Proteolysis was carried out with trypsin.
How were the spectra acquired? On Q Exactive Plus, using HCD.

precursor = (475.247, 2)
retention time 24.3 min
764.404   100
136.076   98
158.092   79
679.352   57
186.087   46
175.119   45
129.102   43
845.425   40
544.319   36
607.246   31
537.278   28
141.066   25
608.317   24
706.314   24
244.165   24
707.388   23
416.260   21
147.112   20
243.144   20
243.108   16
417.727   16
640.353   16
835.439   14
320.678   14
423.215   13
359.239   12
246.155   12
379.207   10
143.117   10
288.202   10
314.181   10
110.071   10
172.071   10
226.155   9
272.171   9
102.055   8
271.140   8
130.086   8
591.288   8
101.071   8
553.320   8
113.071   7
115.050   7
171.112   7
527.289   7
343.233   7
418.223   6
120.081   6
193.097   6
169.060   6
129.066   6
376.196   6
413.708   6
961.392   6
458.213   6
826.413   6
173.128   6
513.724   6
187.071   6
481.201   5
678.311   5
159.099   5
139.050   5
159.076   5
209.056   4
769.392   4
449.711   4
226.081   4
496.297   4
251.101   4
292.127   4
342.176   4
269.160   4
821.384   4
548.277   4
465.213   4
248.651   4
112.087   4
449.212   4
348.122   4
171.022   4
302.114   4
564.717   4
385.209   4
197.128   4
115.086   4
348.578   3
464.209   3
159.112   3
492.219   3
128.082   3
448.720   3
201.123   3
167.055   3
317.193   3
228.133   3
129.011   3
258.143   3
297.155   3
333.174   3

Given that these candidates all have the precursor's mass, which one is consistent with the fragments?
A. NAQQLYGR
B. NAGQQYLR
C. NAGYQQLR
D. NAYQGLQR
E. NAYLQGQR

C, peptide NAGYQQLR. Matching the b and y ions to the spectrum gives 5 for A, 8 for B, 10 for C, 6 for D and 5 for E.

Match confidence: 0.99
Peak identities: y1 (175.12), y2 (288.20), y3 (416.26), y4 (544.32), y5 (707.39), y6 (764.40), y7 (835.44), y7(2+) (418.22), b2 (186.09), b3 (243.11), y4-NH3 (527.29), b2-NH3 (169.06), b3-NH3 (226.08), a2 (158.09), internal-AGY (292.13), imm(Q) (101.07), imm(R-NH3) (112.09), imm(Y) (136.08)